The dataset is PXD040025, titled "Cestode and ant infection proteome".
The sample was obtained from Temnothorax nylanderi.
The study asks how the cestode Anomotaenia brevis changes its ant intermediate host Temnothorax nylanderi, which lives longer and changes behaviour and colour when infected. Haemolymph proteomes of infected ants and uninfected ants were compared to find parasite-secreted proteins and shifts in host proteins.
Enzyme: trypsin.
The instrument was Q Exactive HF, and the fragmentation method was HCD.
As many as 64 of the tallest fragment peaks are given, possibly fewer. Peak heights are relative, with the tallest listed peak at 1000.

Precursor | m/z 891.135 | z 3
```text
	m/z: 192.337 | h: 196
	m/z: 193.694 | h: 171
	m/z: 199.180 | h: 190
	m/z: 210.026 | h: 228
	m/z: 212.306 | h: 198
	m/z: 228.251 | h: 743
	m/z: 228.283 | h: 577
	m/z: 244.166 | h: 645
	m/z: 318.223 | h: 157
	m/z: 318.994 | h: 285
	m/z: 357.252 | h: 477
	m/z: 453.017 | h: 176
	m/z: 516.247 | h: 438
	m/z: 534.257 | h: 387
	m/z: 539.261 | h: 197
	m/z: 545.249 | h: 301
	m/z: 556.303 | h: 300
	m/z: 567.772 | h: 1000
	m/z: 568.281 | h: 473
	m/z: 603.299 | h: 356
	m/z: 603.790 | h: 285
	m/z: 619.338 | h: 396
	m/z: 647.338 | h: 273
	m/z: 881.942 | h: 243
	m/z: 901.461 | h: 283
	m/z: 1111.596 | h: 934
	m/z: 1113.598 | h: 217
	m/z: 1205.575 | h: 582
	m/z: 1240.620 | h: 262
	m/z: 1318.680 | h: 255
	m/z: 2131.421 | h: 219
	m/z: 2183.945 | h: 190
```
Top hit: not identified